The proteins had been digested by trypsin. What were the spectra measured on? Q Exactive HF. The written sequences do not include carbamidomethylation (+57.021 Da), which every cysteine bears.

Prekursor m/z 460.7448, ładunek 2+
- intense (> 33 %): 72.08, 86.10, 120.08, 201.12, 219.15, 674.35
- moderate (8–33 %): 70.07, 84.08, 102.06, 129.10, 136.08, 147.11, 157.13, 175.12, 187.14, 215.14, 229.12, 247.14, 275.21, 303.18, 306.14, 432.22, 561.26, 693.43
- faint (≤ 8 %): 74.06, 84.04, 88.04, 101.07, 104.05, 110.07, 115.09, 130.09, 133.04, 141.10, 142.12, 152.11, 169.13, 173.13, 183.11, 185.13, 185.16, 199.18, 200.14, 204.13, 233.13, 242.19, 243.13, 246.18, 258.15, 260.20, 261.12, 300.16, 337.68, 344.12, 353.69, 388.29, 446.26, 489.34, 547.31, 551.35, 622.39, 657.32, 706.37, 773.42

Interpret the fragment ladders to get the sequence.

Precursor at m/z 460.7448 and 2+, hence neutral mass 919.475 Da.

y ladder as read from the C-terminus, with water plus a proton (19.018) as the base:
y1 175.12: +156.10 = R
y2 303.18: +128.06 = Q
y3 432.22: +129.04 = E
y4 561.26: +129.04 = E
y5 674.35: +113.09 = L/I
y6 773.42: +99.07 = V
The whole peptide (MH+) lies 147.06 above the last y ion, matching F

The peptide in the match is FVLEEQR, at 919.476 Da by calculation. These steps cannot tell L from I.

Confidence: 99%
Assignments: y1 = 175.12, y2 = 303.18, y3 = 432.22, y4 = 561.26, y5 = 674.35, y5++ = 337.68, y6 = 773.42, b2 = 247.14, y5-NH3 = 657.32, a2 = 219.15, internal LE-CO = 215.14, internal LE = 243.13, Imm-V = 72.08, Imm-E-H2O = 84.04, Imm-L/I = 86.10, Imm-Q = 101.07, Imm-E = 102.06, Imm-F = 120.08